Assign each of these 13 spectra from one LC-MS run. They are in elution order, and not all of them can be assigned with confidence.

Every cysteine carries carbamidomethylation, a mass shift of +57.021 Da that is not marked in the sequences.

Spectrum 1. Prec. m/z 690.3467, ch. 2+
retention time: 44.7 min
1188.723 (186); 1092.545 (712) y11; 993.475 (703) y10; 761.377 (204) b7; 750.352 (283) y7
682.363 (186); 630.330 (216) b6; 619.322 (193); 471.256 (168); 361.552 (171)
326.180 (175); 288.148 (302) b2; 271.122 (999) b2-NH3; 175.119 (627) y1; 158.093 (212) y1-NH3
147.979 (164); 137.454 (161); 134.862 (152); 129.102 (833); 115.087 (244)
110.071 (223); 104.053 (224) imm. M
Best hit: MRVSGVMTQGASR, very likely
Theoretical neutral mass: 1378.6809 Da; Measured neutral mass: 1378.679 Da

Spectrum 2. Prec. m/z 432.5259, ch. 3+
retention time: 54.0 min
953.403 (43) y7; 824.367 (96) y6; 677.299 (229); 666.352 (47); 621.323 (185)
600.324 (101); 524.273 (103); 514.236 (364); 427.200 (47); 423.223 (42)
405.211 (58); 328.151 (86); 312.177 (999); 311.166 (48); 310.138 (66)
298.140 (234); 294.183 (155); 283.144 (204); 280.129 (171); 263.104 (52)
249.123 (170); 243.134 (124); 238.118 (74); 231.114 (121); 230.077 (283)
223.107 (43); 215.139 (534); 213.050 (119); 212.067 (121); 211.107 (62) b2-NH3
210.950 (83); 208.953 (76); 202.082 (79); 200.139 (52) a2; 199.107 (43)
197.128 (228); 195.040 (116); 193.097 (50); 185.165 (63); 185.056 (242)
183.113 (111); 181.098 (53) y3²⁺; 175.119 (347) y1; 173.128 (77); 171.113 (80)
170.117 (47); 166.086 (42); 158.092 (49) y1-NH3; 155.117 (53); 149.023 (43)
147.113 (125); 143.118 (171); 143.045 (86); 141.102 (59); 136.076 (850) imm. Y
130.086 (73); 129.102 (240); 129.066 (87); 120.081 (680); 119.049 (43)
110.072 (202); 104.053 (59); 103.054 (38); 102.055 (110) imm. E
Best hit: QVDENWYEGR, likely
Measured neutral mass: 1294.556 Da

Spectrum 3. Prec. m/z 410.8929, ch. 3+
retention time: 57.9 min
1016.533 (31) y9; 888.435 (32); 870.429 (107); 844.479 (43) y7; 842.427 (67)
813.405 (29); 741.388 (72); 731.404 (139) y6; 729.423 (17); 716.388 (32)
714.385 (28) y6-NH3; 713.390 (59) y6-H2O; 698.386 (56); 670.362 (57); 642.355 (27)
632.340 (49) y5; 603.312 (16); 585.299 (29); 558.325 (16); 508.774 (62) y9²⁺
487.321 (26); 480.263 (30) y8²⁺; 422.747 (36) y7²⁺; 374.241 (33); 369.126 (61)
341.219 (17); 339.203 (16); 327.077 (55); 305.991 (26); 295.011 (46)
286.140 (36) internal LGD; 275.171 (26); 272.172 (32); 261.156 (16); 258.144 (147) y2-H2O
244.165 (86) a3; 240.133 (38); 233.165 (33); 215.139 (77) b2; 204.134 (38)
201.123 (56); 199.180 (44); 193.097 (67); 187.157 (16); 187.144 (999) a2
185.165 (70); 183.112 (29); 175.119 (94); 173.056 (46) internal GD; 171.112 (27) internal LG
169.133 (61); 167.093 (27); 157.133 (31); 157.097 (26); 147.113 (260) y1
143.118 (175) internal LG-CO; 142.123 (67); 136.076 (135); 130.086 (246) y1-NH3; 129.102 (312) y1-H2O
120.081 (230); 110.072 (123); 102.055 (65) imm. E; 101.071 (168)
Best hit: TLGDLVREAEK, near certain
Theoretical neutral mass: 1229.6616 Da; Measured neutral mass: 1229.657 Da

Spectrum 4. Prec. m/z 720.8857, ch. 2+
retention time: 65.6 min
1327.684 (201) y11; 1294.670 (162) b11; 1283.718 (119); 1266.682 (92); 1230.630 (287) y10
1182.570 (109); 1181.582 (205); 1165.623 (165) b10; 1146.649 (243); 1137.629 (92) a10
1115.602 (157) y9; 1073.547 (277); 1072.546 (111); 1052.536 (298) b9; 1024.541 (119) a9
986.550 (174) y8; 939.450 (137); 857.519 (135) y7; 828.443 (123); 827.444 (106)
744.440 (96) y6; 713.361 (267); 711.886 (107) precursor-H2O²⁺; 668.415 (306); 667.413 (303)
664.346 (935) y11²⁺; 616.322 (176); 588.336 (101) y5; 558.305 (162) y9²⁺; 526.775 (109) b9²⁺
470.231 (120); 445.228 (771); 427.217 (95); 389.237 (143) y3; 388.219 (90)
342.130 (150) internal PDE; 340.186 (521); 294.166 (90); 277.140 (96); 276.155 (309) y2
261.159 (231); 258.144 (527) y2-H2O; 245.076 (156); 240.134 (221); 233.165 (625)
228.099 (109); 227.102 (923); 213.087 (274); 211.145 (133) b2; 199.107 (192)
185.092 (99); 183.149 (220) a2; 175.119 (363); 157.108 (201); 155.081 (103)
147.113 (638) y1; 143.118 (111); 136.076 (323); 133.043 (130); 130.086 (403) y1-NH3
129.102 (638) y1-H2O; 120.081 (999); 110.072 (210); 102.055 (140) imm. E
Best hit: IPDEELRQALEK, near certain
Theoretical neutral mass: 1439.7620 Da; Measured neutral mass: 1439.757 Da

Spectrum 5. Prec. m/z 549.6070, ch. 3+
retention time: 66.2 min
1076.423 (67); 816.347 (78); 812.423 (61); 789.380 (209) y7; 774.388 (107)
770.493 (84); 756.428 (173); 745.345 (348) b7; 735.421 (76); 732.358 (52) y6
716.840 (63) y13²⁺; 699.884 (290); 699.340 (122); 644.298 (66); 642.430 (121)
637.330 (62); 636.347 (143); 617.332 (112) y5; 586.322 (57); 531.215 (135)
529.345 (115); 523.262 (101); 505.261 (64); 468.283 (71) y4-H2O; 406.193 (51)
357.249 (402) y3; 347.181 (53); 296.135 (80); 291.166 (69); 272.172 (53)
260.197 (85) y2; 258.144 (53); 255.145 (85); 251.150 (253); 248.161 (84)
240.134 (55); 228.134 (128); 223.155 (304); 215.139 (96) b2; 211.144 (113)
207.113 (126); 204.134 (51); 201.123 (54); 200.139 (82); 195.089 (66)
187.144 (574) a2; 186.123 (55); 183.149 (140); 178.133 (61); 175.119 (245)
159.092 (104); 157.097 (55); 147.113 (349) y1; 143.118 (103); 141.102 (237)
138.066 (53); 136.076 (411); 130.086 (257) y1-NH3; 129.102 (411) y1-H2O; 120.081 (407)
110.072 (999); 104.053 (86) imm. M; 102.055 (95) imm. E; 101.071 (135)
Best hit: TLDRSGDLGDMEPLK, near certain
Theoretical neutral mass: 1645.7981 Da; Measured neutral mass: 1645.799 Da

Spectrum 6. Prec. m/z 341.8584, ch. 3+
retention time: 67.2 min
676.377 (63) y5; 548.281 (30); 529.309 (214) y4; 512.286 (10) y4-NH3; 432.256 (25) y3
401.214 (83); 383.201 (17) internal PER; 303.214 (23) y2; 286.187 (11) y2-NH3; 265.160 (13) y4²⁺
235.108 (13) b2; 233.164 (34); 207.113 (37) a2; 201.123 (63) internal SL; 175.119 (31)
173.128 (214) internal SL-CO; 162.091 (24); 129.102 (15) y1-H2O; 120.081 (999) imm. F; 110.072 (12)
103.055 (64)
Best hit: FSLFPERK, near certain
Theoretical neutral mass: 1022.5549 Da; Measured neutral mass: 1022.553 Da

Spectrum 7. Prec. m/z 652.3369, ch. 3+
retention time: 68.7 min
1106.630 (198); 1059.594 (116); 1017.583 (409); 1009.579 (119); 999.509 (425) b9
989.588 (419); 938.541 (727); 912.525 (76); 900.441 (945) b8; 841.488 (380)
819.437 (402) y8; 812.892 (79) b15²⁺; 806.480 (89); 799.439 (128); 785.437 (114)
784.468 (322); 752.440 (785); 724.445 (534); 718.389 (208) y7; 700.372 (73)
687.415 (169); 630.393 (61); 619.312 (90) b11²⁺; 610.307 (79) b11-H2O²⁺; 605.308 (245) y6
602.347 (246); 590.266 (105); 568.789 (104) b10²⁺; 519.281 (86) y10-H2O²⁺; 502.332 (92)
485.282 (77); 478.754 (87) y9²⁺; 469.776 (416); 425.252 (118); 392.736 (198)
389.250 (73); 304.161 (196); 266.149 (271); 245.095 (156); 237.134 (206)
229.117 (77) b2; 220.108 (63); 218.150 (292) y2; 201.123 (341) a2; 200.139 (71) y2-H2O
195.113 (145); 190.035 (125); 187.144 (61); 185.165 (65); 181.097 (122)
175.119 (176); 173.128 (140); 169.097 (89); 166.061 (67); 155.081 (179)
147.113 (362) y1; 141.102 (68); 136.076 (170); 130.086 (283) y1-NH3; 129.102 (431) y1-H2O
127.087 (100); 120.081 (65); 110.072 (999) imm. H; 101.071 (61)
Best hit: DLTLREGDVHTLGCGIAK, near certain
Theoretical neutral mass: 1953.9942 Da; Protein's organism: Mus musculus; Measured neutral mass: 1953.989 Da

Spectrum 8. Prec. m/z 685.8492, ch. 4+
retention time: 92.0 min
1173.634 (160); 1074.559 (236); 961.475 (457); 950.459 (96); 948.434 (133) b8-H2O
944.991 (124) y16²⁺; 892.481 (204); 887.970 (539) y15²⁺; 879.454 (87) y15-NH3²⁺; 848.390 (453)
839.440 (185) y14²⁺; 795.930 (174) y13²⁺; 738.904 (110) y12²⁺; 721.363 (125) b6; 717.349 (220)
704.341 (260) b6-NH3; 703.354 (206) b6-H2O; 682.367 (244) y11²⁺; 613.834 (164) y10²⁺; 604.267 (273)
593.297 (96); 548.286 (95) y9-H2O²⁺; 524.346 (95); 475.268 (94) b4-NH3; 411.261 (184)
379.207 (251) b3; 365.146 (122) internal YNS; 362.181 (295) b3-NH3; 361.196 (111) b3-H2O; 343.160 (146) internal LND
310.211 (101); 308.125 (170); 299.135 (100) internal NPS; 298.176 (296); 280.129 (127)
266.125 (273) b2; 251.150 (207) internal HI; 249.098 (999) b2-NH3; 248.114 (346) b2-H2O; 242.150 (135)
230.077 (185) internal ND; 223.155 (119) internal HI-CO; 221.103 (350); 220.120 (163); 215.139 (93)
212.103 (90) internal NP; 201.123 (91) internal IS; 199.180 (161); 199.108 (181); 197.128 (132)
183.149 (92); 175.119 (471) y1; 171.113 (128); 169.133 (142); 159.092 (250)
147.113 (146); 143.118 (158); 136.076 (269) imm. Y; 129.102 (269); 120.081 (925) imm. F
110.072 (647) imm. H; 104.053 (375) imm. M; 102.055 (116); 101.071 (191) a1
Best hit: QHILNDMNPSNLHLFISAYNSRR, near certain
Theoretical neutral mass: 2739.3664 Da; Protein's organism: Mus musculus; Measured neutral mass: 2739.368 Da

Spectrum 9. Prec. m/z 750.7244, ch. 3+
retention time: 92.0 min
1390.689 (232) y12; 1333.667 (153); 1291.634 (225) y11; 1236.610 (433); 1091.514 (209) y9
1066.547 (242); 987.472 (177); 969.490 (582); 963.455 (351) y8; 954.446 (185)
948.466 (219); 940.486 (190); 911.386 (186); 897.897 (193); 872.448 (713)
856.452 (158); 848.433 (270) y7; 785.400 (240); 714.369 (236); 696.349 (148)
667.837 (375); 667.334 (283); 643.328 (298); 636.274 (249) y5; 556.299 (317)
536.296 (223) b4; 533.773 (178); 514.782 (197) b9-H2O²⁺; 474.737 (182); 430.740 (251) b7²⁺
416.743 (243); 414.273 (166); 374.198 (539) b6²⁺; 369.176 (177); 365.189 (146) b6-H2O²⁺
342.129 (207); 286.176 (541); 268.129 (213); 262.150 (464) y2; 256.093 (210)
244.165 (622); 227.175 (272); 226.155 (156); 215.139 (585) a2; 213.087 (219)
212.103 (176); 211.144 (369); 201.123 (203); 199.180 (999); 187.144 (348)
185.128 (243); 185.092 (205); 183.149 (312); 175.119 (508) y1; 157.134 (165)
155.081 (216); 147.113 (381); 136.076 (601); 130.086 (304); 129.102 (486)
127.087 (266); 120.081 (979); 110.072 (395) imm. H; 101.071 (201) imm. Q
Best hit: ELRHPNIVSLQDVLMQDSR, near certain
Theoretical neutral mass: 2249.1586 Da; Measured neutral mass: 2249.151 Da

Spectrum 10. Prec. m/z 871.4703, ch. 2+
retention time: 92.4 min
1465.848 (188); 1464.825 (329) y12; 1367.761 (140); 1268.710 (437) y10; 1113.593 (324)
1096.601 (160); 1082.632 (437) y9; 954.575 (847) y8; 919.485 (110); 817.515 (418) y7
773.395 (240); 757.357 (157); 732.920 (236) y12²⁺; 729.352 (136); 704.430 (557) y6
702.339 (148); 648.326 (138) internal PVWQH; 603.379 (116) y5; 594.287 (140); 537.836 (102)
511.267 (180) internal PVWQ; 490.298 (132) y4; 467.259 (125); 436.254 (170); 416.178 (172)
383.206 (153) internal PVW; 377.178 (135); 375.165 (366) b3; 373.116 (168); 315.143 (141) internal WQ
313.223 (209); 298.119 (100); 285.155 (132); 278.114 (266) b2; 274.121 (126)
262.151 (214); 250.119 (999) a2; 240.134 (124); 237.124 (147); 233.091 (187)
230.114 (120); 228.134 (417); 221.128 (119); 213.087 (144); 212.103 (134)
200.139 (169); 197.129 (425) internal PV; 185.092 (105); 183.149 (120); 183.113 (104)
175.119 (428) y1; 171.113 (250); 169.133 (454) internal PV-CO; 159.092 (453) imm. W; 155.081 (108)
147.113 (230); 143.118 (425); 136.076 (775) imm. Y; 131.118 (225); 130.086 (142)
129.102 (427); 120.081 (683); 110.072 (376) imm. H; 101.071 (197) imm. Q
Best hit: NYPVWQHITLTTLR, near certain
Theoretical neutral mass: 1740.9311 Da; Protein's organism: Mus musculus; Measured neutral mass: 1740.926 Da

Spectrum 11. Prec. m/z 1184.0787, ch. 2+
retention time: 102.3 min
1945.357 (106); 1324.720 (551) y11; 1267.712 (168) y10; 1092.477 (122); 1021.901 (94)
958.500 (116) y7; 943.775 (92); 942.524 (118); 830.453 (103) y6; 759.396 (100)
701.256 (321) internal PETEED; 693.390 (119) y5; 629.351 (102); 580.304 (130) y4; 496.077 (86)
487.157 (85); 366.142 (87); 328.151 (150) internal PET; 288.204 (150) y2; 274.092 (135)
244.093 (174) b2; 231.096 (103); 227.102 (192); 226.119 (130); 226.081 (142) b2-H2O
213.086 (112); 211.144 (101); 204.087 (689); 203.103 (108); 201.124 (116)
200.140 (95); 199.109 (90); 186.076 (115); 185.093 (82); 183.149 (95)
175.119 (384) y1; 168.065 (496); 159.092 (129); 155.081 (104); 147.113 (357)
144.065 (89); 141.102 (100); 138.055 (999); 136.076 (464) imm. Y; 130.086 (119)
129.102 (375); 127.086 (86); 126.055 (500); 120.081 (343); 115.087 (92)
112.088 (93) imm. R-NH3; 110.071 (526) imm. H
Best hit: ENPETEEDVGPIVQHIYELR, very likely
Theoretical neutral mass: 2366.1390 Da; Protein's organism: Mus musculus; Measured neutral mass: 2366.143 Da

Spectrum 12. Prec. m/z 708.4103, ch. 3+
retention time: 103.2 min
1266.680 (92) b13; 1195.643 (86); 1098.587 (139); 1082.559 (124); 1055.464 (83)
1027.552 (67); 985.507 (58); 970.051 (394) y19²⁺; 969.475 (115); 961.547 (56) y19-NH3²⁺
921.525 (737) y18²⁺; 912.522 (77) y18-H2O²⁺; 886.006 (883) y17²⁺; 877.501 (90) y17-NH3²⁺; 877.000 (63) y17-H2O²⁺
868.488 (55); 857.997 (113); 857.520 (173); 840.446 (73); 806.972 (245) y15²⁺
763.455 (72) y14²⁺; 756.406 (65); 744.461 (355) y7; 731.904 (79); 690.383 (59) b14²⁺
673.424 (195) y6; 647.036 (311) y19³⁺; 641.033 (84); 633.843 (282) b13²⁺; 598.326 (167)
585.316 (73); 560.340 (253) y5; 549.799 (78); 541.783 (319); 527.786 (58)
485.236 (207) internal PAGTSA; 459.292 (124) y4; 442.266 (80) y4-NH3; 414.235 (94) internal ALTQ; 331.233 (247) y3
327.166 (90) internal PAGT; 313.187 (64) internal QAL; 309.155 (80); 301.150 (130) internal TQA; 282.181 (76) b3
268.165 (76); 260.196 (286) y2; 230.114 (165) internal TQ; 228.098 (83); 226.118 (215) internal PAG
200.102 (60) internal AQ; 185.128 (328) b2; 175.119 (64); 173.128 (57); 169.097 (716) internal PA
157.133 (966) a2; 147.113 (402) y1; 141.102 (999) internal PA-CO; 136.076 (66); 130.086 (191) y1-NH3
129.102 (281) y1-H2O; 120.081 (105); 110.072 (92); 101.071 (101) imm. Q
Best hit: ALPAGTSAQRAELIALTQALK, near certain
Theoretical neutral mass: 2122.2110 Da; Measured neutral mass: 2122.209 Da

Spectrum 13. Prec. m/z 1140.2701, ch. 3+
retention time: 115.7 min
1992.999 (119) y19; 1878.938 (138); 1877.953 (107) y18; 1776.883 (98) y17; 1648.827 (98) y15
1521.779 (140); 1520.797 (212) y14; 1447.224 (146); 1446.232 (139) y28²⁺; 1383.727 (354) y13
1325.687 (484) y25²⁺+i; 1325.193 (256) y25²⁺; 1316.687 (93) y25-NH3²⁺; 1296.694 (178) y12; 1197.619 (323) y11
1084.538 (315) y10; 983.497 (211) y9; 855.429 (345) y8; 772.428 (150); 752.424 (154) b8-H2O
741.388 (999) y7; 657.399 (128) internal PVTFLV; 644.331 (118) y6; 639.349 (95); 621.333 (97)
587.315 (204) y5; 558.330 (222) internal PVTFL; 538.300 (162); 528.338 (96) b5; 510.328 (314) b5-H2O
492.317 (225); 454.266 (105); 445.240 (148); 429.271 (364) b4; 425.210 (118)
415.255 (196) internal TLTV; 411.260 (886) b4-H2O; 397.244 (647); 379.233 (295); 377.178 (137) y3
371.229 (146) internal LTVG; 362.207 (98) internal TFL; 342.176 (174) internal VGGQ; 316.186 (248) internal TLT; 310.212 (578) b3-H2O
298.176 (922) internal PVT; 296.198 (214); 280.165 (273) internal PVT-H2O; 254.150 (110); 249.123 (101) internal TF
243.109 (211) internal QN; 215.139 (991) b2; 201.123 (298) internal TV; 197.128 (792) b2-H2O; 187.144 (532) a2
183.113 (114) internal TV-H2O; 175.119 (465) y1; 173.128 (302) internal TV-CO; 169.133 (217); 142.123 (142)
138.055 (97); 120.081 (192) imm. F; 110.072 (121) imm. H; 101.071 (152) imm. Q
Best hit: ITLTVGGQPVTFLVDTGAQHSVLTQNPGPLSDR, near certain
Theoretical neutral mass: 3417.7892 Da; Measured neutral mass: 3417.788 Da

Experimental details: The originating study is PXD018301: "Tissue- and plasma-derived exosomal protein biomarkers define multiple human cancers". Species in the dataset: Homo sapiens and Mus musculus. The study profiles the proteome of exosomes and exomeres from cancer cell lines, tissue explants, plasma and other bodily fluids to find pan-exosome markers and cancer-specific exosomal protein biomarkers. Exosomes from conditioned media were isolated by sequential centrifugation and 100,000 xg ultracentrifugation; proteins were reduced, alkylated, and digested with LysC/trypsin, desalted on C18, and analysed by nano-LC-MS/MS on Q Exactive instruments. Recorded for this sample: strain: Pan02 (pancreatic cancer cell line); material: exosomes from cell culture supernatant; extract: sequential ultracentrifugation, tryptic digest. Peptides were produced with trypsin as the protease. Fragmentation mode: HCD.